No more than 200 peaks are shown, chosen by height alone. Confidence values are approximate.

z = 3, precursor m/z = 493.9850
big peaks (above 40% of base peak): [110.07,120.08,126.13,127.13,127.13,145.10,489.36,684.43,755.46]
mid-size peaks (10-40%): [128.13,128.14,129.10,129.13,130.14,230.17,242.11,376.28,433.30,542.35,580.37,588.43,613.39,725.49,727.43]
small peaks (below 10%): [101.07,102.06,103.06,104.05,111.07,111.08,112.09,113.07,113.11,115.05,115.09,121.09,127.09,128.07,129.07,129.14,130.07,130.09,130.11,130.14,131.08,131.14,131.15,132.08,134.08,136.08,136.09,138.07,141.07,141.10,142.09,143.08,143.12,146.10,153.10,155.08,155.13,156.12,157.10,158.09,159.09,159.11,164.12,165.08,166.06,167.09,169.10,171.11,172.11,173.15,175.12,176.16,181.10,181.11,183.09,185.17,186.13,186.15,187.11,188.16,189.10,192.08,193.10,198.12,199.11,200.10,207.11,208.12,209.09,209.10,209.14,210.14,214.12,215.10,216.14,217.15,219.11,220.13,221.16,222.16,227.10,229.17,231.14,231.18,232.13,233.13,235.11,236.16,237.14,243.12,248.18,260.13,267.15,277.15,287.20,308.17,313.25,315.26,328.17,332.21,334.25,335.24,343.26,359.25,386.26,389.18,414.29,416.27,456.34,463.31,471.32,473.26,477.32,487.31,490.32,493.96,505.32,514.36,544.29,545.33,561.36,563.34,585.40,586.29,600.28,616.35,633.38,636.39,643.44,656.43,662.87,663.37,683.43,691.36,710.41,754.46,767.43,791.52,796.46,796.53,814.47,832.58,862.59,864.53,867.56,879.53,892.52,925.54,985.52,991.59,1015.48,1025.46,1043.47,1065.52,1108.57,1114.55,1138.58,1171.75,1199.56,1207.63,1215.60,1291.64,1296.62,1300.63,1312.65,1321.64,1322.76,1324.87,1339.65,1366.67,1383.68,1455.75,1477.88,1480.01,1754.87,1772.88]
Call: (tmt)-LQAAAAHVLK(tmt) (secure)
Modified residues: a TMT 6/10/11-plex tag on the N-terminus and a TMT 6/10/11-plex tag on K10
Elemental formula: C62[13C]8H120N16[15N]2O16
Calculated monoisotopic mass: 1478.9339 Da
Backbone bonds with an ion: 9 of 9
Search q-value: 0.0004
From protein: Probable extra-cytoplasmic solute receptor (H16_A3350, Q0K6F2)
Organism: Cupriavidus necator
Neutral mass: 1478.933 Da
Order not shown by the fragments: none
What each peak is: 376.28 (y1); 489.36 (y2); 588.43 (y3); 725.49 (y4); 796.53 (y5); 867.56 (y6); 505.32 (y8^2); 343.26 (b1); 471.32 (b2); 542.35 (b3); 613.39 (b4); 684.43 (b5); 755.46 (b6); 892.52 (b7); 991.59 (b8); 359.25 (y1-17); 315.26 (a1); 514.36 (a3); 585.40 (a4); 656.43 (a5); 864.53 (a7); 115.09 (int. AA-28); 143.08 (int. AA); 172.11 (int. QA-28); 181.11 (int. AH-28); 200.10 (int. QA); 209.10 (int. AH); 209.14 (int. HV-28); 214.12 (int. AAA); 237.14 (int. HV); 308.17 (int. AHV); 101.07 (Q immonium); 110.07 (H immonium); 230.17 (tag ion); 126.13 (reporter); 127.13 (reporter); 127.13 (reporter); 128.13 (reporter); 128.14 (reporter); 129.13 (reporter); 129.14 (reporter); 130.14 (reporter); 130.14 (reporter); 131.14 (reporter); 131.15 (reporter); 111.08 (H immonium+i); 210.14 (int. HV-28+i); 231.18 (tag ion+i)

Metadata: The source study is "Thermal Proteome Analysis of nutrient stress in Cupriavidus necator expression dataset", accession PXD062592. The biological source of the sample is Cupriavidus necator H16. Proteolytic enzyme: trypsin. MS used: Q Exactive. The software merged each recognised isotope cluster into one peak at charge 1.